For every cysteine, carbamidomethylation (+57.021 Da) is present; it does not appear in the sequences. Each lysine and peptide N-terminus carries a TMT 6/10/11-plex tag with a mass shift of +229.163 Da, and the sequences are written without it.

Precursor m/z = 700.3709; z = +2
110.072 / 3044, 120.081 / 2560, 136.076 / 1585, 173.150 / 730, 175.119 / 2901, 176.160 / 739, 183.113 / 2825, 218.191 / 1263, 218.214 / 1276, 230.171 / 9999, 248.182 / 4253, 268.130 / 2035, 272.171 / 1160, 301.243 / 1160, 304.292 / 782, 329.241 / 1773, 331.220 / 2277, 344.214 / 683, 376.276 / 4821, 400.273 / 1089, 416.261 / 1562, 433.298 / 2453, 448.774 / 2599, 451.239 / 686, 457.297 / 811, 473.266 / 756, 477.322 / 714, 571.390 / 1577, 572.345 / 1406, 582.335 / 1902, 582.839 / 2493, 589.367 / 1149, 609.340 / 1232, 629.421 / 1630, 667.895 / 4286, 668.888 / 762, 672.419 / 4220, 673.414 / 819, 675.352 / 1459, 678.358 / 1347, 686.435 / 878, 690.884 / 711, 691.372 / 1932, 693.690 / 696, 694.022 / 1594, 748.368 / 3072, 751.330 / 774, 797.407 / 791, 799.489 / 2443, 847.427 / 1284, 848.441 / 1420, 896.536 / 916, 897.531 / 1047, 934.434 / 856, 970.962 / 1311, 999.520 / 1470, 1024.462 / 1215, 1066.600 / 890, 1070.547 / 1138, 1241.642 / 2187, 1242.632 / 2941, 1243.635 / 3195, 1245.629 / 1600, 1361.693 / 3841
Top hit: TICSSMDK
Probability: 90%
Precursor mass error: +1.4 ppm; Matched intensity: 17%; Cleavages seen: 3 of 7; Neutral mass: 1398.727 Da
Fragment assignments:
- 230.171: intact tag
- 331.220: b1
- 376.276: y1
- 691.372: b4
- 1024.462: b7

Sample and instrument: Taxonomy: Rattus norvegicus. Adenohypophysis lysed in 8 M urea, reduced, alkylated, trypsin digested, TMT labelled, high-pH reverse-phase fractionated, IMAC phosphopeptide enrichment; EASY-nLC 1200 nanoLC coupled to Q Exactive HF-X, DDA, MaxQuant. Sample conditions: material: adenohypophysis; multiplexed conditions: negative control and GnRH (gonadorelin) treated. Proteins were digested with trypsin. Fragmented using HCD.